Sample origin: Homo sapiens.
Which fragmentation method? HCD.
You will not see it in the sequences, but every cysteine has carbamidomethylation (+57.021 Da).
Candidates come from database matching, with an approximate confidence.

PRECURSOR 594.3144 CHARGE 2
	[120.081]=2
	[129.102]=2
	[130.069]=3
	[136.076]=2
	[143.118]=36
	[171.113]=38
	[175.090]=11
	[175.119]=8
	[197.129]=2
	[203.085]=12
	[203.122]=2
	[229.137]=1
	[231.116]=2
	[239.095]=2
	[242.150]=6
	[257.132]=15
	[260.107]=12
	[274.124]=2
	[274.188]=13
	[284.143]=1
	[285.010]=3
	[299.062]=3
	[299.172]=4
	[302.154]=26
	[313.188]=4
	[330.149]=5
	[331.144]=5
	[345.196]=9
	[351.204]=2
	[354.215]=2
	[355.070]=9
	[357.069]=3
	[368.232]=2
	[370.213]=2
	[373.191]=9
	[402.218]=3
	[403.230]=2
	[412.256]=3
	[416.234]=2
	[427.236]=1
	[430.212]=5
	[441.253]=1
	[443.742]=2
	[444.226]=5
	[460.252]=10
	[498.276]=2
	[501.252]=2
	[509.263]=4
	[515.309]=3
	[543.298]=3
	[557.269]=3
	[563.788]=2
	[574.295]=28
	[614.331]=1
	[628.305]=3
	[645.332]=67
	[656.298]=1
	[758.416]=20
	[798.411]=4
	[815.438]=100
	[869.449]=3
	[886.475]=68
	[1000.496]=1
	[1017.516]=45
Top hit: AVMAGLANGEVR
Est. probability: 99%
Chemical formula: C49H86N16O16S
Monoisotopic mass: 1186.6128 Da
Mass error: +1.2 ppm
Intensity explained: 86%
Bond coverage: 10 of 11
Taxon: Homo sapiens
Neutral mass: 1186.614 Da
Marked peaks: 143.12 = a2, 171.11 = b2, 175.09 = MA-CO internal, 175.12 = y1, 203.09 = MA internal, 203.12 = VM-CO internal, 231.12 = VM internal, 242.15 = AGL internal, 260.11 = MAG internal, 274.19 = y2, 284.14 = b3-H2O, 299.17 = LAN internal, 302.15 = b3, 313.19 = AGLA internal, 345.20 = a4, 373.19 = b4, 402.22 = a5, 403.23 = y3, 430.21 = b5, 443.74 = y9++, 460.25 = y4, 509.26 = y10++, 543.30 = b6, 557.27 = y5-NH3, 574.30 = y5, 614.33 = b7, 628.31 = y6-NH3, 645.33 = y6, 758.42 = y7, 798.41 = y8-NH3, 815.44 = y8, 869.45 = y9-NH3, 886.48 = y9, 1000.50 = y10-NH3, 1017.52 = y10